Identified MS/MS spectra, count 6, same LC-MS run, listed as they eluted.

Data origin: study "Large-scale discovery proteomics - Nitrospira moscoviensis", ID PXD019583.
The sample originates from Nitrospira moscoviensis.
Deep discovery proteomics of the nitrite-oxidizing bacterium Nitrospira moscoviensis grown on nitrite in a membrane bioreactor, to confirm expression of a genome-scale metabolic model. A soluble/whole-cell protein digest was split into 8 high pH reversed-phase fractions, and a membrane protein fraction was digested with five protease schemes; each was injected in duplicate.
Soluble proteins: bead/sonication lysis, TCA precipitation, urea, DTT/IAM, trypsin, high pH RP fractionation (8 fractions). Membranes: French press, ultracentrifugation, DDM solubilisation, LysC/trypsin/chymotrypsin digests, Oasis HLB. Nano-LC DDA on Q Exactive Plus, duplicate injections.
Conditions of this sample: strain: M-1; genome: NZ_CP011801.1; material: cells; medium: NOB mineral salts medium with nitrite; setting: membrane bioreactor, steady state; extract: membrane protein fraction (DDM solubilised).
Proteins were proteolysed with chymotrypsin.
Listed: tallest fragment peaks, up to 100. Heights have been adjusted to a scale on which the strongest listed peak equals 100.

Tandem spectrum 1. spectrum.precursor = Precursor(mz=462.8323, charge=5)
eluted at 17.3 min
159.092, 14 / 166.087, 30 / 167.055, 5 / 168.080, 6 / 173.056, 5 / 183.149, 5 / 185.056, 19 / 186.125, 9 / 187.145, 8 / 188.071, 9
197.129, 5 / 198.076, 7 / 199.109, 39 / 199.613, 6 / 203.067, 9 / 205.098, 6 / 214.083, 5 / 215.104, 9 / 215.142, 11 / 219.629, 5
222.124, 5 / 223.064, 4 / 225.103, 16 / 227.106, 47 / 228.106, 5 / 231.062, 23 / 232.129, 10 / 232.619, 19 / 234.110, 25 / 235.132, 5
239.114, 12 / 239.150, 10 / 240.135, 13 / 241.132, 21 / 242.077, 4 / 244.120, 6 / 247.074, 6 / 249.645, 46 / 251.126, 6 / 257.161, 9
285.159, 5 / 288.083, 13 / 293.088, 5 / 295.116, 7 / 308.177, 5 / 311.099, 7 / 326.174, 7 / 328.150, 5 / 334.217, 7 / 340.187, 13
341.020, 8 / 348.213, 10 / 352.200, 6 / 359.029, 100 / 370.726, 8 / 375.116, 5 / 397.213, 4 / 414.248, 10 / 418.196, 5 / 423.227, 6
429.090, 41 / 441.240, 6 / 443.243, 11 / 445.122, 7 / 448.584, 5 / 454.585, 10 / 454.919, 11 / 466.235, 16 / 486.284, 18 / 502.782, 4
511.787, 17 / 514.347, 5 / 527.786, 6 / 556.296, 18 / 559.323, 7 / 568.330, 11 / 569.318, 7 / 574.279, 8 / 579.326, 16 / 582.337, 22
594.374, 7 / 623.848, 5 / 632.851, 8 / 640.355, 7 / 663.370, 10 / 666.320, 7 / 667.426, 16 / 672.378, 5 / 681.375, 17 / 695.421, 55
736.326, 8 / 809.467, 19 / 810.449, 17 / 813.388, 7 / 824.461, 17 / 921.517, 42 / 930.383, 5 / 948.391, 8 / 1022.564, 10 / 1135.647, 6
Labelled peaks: 594.374 y4 | 695.421 y5 +T | 348.213 y5++ | 824.461 y6 +E | 921.517 y7 +P | 1022.564 y8 +T | 511.787 y8++ | 1135.647 y9 +L | 568.330 y9++ | 632.851 y10++ +E | 681.375 y11++ +P | 454.585 y11+++ | 257.161 b2 +KQ | 443.243 b3 +W | 222.124 b3++ | 574.279 b4 +M | 948.391 b8 | 502.782 y8-H2O++ | 559.323 y9-H2O++ | 623.848 y10-H2O++ | 672.378 y11-H2O++ | 239.150 b2-H2O | 240.135 b2-NH3 | 930.383 b8-H2O | 288.083 internal-DDG | 328.150 internal-TPE | 340.187 internal-PEL | 375.116 internal-DDGS | 514.347 internal-TKRK | 159.092 Imm-W | 454.919 y11+++ isotope
Suggested sequence: KQWMDDGSPELTPETKRKY via the M+1 peak
Chance of being right: 99%
Modified residues: none; Cleavages seen: 11 of 18; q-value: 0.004; Neutral mass: 2309.125 Da (M+1 peak)

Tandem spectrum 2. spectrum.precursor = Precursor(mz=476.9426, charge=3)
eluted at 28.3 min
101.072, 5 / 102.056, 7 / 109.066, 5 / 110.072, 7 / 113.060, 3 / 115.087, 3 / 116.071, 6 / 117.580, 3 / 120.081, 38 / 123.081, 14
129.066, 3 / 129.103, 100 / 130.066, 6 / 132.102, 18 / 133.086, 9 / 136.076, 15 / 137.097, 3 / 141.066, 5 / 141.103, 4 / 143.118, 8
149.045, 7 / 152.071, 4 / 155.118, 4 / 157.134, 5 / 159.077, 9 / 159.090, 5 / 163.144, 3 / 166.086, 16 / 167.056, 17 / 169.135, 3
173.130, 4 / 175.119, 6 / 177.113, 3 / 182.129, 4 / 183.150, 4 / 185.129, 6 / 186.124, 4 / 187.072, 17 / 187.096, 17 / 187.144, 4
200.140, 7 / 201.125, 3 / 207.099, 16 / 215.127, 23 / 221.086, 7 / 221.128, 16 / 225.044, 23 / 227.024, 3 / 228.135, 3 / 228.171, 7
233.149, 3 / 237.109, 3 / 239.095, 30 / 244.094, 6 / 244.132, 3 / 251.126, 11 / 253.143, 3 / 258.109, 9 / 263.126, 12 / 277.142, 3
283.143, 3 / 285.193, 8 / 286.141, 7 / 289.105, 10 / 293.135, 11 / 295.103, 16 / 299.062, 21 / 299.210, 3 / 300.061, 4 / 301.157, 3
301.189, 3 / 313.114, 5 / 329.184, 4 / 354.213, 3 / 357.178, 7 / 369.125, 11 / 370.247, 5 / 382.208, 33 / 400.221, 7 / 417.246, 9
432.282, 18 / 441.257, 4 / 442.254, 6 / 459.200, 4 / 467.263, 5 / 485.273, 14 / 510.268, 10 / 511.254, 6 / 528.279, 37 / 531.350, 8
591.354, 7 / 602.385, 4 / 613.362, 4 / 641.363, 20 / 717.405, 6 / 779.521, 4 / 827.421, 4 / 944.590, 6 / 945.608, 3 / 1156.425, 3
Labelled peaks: 132.102 y1 +L | 233.149 y2 +T | 432.282 y4 +KA | 531.350 y5 +V | 602.385 y6 +A | 717.405 y7 +D | 186.124 b2 +KG | 285.193 b3 +V | 400.221 b4 +N(deam) | 528.279 b5 +Q | 641.363 b6 +L | 827.421 b8 +AD | 382.208 b4-H2O | 510.268 b5-H2O | 511.254 b5-NH3 | 101.072 Imm-Q
Suggested sequence: KGVN(deam)QLADAVKATL
Chance of being right: 95%
Modified residues: deamidation on N4; Cleavages seen: 11 of 13; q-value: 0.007; Neutral mass: 1427.806 Da

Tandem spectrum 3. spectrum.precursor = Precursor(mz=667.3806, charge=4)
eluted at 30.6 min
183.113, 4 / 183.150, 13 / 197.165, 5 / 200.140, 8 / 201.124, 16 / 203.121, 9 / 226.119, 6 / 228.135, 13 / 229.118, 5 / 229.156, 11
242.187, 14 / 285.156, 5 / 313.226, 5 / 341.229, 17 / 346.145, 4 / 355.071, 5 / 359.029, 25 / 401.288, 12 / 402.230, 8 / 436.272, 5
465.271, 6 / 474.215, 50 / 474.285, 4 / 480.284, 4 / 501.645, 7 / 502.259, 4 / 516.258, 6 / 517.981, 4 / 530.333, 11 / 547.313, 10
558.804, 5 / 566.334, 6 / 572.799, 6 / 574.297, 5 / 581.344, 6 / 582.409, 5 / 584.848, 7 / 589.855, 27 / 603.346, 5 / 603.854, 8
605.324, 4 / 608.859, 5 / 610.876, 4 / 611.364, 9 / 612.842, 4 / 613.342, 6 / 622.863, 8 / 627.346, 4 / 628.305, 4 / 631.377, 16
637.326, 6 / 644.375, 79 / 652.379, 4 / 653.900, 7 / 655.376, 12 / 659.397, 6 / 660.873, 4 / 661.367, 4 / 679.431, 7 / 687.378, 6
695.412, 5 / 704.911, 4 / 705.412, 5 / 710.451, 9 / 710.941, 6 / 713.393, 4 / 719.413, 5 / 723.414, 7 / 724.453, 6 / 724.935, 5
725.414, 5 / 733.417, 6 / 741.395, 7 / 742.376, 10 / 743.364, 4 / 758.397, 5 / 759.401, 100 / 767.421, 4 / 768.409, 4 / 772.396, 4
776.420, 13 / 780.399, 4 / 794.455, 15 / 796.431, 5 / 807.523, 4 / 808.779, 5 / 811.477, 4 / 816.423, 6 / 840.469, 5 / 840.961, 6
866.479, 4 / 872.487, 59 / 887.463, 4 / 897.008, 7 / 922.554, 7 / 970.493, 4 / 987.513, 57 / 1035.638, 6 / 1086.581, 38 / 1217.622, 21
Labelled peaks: 401.288 y3 +RLL | 530.333 y4 +E | 644.375 y5 +N | 759.401 y6 +N(deam) | 872.487 y7 +L | 987.513 y8 +D | 1086.581 y9 +V | 1217.622 y10 +M | 242.187 b2 +IK | 313.226 b3 +A | 582.409 b5 +LR | 807.523 b7 +PQ | 1035.638 b9 +ID | 610.876 b11++ +KG | 897.008 b16++ | 627.346 y5-NH3 | 741.395 y6-H2O | 742.376 y6-NH3 | 970.493 y8-NH3 | 200.140 internal-KA | 201.124 internal-ID-CO | 226.119 internal-PQ | 228.135 internal-NI | 229.118 internal-ID | 285.156 internal-GNI | 341.229 internal-ALR | 346.145 internal-MVD
Suggested sequence: IKALRPQIDKGNIMVDLN(deam)NERLL via the M+2 peak
Chance of being right: 90%
Modified residues: deamidation on N18; Cleavages seen: 14 of 22; Neutral mass: 2665.493 Da (M+2 peak)

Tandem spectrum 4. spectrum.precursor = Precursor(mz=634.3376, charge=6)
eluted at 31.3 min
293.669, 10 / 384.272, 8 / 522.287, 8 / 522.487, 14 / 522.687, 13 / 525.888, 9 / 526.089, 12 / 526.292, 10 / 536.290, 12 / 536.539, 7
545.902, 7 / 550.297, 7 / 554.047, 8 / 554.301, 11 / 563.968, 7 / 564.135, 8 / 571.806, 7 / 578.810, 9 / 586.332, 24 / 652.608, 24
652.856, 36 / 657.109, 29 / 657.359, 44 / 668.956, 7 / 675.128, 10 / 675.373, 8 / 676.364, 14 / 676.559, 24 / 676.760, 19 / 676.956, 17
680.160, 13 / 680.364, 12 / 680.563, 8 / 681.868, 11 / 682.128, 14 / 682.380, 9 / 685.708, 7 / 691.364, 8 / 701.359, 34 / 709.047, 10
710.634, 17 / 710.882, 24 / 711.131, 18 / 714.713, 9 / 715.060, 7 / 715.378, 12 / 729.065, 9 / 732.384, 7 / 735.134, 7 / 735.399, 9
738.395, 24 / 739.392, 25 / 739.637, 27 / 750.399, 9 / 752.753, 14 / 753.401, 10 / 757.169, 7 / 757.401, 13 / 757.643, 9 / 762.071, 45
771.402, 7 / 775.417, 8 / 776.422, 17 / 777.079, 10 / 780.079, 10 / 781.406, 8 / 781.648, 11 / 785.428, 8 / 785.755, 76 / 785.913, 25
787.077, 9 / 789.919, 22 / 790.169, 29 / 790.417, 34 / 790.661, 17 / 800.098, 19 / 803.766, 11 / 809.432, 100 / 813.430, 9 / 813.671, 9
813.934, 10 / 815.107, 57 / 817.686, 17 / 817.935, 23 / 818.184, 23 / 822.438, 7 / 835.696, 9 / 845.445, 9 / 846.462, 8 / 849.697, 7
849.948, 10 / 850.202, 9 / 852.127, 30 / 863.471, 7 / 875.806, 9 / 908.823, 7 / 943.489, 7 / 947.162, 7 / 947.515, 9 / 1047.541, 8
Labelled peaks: 775.417 y7 | 846.462 y8 +A | 384.272 b3 +RVK | 586.332 b5 +SD | 293.669 b5++ | 701.359 b6 +D | 943.489 b8 +LE | 550.297 b9++ +R | 735.399 b12++ +KLE | 685.708 b17+++ | 714.713 b18+++ +S | 738.395 b19+++ +A | 762.071 b20+++ +A | 785.755 b21+++ +A | 809.432 b22+++ +A | 852.127 b23+++ +K | 875.806 b24+++ +A | 908.823 b25+++ +V | 947.162 b26+++ +D | 785.913 y16-NH3++ | 776.422 y7 isotope
Suggested sequence: RVKSDDLERKLETARQESAAAAKAVDDANKQMAAL via the M+1 peak
Chance of being right: 98%
Modified residues: none; Cleavages seen: 18 of 34; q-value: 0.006; Neutral mass: 3799.982 Da (M+1 peak)

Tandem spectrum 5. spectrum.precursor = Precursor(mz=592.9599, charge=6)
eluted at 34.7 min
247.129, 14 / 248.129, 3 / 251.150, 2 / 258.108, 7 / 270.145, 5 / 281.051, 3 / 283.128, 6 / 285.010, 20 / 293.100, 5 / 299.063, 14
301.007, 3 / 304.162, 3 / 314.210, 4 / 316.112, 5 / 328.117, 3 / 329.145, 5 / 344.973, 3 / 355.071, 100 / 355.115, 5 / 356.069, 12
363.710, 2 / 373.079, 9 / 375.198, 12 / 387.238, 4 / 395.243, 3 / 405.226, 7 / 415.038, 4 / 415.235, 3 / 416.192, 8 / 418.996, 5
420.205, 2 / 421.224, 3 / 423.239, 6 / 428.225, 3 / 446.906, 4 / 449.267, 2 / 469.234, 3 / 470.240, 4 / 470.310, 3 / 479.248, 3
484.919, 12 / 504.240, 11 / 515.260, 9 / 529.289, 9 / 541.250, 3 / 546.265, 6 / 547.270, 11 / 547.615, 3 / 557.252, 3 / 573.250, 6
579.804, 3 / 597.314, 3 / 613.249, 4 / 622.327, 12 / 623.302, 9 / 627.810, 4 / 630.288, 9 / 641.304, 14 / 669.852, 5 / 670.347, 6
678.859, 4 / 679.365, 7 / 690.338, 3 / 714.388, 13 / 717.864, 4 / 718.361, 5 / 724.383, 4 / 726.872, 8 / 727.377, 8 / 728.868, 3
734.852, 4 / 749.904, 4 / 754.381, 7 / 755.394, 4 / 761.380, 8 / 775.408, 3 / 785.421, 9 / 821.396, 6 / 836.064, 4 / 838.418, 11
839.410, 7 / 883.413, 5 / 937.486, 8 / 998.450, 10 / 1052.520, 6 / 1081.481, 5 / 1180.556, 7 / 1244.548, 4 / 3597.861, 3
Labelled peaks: 304.162 y2 +RE | 375.198 y3 +A | 504.240 y4 +E | 641.304 y5 +H | 754.381 y6 +I | 883.413 y7 +E | 998.450 y8 +D | 573.250 y9++ +M(ox) | 1244.548 y10 +V | 363.710 b6++ | 421.224 b7++ +D | 669.852 b12++ | 446.906 b12+++ | 726.872 b13++ +N | 484.919 b13+++ | 541.250 y9-CH4SO++ | 1180.556 y10-CH4SO | 734.852 y12-NH3++ | 597.314 b11-NH3++ | 717.864 b13-H2O++ | 718.361 b13-NH3++ | 316.112 internal-DAE | 329.145 internal-AEQ | 727.377 b13++ isotope
Suggested sequence: EARGRRDGQALQNWLDAEQIVM(ox)DEIHEARE via the M+1 peak
Chance of being right: 90%
Modified residues: oxidation on M22; Cleavages seen: 13 of 29; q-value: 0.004; Neutral mass: 3551.716 Da (M+1 peak)

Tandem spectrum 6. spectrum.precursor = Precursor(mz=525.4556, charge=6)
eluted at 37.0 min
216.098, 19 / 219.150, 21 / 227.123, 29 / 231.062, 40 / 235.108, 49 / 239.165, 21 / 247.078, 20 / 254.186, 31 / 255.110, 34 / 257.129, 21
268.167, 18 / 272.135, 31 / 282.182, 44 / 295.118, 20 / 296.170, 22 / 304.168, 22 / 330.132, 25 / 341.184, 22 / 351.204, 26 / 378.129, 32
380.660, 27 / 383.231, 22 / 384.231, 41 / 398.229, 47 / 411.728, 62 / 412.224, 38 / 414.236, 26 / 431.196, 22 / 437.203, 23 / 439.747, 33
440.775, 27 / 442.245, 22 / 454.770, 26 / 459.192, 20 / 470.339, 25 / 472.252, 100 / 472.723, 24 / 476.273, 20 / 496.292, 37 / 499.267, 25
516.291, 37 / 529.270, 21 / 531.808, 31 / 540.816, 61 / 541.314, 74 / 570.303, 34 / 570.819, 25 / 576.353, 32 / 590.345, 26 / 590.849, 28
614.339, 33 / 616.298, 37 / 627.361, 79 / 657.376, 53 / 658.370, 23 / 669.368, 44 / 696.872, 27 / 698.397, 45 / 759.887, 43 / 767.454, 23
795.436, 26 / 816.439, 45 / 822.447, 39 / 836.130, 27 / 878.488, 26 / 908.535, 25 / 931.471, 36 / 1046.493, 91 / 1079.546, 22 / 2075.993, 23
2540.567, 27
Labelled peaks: 351.204 y3 +GKF | 822.447 y7 | 411.728 y7++ | 1079.546 y10 +AAD | 272.135 b2 +DR | 442.245 b4 +LG | 499.267 b5 +G | 627.361 b6 +K | 795.436 b8 +PA | 398.229 b8++ | 908.535 b9 +I | 454.770 b9++ | 540.816 b11++ +TA | 590.345 b12++ +V | 255.110 b2-NH3 | 496.292 b10-H2O++ | 531.808 b11-H2O++ | 767.454 a8 | 282.182 internal-PAI | 304.168 internal-FVG | 330.132 internal-VDD | 378.129 internal-DDF | 383.231 internal-PAIT | 414.236 internal-IN(deam)GK | 472.252 internal-DSRI | 541.314 b11++ isotope | 590.849 b12++ isotope
Suggested sequence: DRLGGKPAITAVVDDFVGRVAADSRIN(deam)GKF via the M+2 peak
Chance of being right: 90%
Modified residues: deamidation on N27; Cleavages seen: 11 of 29; Neutral mass: 3146.690 Da (M+2 peak)